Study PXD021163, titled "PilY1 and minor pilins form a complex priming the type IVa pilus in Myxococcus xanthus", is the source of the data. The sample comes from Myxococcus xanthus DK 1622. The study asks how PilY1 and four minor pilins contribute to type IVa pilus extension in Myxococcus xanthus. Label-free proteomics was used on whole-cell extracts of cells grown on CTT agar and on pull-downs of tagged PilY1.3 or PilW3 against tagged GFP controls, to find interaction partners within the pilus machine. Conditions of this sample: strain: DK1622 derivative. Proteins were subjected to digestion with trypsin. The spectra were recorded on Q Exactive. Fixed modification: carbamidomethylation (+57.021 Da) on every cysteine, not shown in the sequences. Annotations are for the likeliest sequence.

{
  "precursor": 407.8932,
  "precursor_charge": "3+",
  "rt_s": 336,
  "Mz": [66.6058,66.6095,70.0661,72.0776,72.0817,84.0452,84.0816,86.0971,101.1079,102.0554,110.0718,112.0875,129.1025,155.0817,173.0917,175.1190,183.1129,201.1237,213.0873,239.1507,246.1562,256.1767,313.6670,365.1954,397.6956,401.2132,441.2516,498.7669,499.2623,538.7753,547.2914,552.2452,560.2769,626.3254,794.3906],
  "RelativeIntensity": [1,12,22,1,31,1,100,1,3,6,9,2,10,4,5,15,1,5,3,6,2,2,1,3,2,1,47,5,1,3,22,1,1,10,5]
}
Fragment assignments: 70.0661 = imm(P) | 72.0817 = imm(V) | 84.0452 = imm(E-H2O) | 84.0816 = imm(K-NH3) | 101.1079 = a1 | 102.0554 = imm(E) | 112.0875 = imm(R-NH3) | 155.0817 = PG internal | 175.1190 = y1 | 213.0873 = PD internal | 256.1767 = VR internal | 313.6670 = y6^2+ | 365.1954 = y10^3+ | 401.2132 = y3 | 441.2516 = y8^2+ | 498.7669 = y9^2+ | 538.7753 = y10-NH3^2+ | 547.2914 = y10^2+ | 626.3254 = y6
Best match: KPDVRPGAPER
Estimated confidence: 99%
Mods: none
Chemical formula: C52H88N18O16
Calculated monoisotopic mass: 1220.6626 Da
Share of listed intensity explained: 82%
Bonds covered: 6 of 10
Precursor neutral mass: 1220.658 Da